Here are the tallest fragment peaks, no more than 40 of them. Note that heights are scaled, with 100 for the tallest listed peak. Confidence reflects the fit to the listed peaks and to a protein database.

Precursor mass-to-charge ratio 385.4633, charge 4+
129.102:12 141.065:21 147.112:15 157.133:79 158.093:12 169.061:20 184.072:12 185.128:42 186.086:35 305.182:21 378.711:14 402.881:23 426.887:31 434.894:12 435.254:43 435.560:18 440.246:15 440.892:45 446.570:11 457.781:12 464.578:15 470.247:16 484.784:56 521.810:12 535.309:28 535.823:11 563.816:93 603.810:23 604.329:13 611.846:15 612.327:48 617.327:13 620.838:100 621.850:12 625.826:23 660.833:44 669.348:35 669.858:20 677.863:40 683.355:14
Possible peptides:
1. LANNGTVLRASHGTK, 99%
Modifications: none
Formula: C64H111N23O21
Calculated mass: 1537.8325 Da
Mass error: -5.4 ppm
Intensity explained: 61%
From protein: 5'-nucleotidase domain-containing protein 1 (NT5DC1, Q5TFE4)
Location: 78-92
Organism: Homo sapiens
Precursor neutral mass: 1537.824 Da
Order not shown by the fragments: L1-A2, R9-H12, G13-T14
Marked peaks: y1-18 129.102 | y1 147.112 | a2 157.133 | int. AN-28 158.093 | b2 185.128 | int. AN 186.086 | y3 305.182 | y7(2+) 378.711 | y8(2+) 435.254 | y9(2+) 484.784 | y10(2+) 535.309 | y11(2+) 563.816 | y12-18(2+) 611.846 | y12-17(2+) 612.327 | y12(2+) 620.838 | y13-17(2+) 669.348 | y13(2+) 677.863

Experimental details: The sample originates from Homo sapiens. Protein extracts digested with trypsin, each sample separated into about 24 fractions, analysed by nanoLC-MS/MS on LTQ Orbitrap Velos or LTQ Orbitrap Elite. Cleavage enzyme: trypsin. MS2 fragmentation method: HCD.